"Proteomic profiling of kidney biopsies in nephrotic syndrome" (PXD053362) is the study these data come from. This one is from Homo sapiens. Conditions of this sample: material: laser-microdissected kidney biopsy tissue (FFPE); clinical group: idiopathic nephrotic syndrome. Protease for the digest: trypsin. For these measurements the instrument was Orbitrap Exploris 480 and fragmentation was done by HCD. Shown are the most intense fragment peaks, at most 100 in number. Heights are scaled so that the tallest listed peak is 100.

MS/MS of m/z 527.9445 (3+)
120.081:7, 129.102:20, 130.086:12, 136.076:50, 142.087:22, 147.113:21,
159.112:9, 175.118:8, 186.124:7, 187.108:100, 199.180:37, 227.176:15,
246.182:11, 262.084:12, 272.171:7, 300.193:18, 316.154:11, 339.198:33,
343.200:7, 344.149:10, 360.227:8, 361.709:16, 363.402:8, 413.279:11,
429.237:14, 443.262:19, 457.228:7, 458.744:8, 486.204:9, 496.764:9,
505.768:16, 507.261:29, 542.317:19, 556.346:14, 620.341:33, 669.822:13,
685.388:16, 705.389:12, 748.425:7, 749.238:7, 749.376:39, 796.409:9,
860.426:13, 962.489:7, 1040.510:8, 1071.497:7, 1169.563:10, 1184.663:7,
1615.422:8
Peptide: LLK[Carboxymethyl]EYQELM[Oxidation]NVK
Assignment confidence: 0.75
Competing matches: -
Neutral mass: 1580.812 Da
What each peak is: 136.076 is imm. Y, 749.376 is y6, 199.180 is a2, 620.341 is y5, 507.261 is y4, 147.113 is y1, 129.102 is y1-H2O, 443.262 is y4-CH4SO, 542.317 is b4, 300.193 is int LK[Carboxymethyl], 685.388 is y6-CH4SO, 227.176 is b2, 429.237 is int LK[Carboxymethyl]E, 556.346 is y5-CH4SO, 860.426 is y7-NH3, 669.822 is y10-NH3²⁺, 705.389 is b5, 130.086 is y1-NH3, 413.279 is b3, 246.182 is y2, 316.154 is int K[Carboxymethyl]E, 1169.563 is y9, 360.227 is y3, 1040.510 is y8, 962.489 is b7, 343.200 is y3-NH3